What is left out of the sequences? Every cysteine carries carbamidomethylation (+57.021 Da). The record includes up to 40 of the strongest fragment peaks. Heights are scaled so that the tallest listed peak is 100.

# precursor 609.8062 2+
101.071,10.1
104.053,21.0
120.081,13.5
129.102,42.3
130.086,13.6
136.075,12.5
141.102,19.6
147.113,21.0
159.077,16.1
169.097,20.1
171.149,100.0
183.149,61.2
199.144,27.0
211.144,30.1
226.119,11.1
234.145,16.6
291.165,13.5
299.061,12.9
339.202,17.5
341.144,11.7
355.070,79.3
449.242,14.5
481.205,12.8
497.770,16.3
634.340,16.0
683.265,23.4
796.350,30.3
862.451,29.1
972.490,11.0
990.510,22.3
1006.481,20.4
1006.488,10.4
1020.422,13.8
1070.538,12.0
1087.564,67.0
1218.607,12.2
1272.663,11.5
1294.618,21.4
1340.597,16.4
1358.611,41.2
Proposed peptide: MPQDISEALSK
How sure: 99%
Mods: none; Theoretical neutral mass: 1217.5962 Da; Error: +1.4 ppm; Share of listed intensity explained: 31%; Bonds covered: 6 of 10; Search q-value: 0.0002; Measured neutral mass: 1217.598 Da; Order taken from the database: D4-I5, S6-L9
Fragment annotation: {"Q immonium": 101.071, "M immonium": 104.053, "y1-H2O": 129.102, "y1-NH3": 130.086, "y1": 147.113, "y2": 234.145, "internal PQD": 341.144, "y6": 634.340, "y8": 862.451, "y9-H2O": 972.490, "y9": 990.510, "y10-NH3": 1070.538, "y10": 1087.564, "prec": 1218.607}

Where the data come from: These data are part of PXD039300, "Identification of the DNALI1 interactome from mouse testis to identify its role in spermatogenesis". Sampled organism(s): Mus musculus. Sample conditions: material: testis; genotype: wild type; treatment: anti-DNALI1 immunoprecipitation; extract: anti-DNALI1 immunoprecipitate; method: Orbitrap Fusion HCD DDA. Digest: trypsin. Peaks come from MaxQuant's processed lists, in which most multiply charged fragments are given as 1+.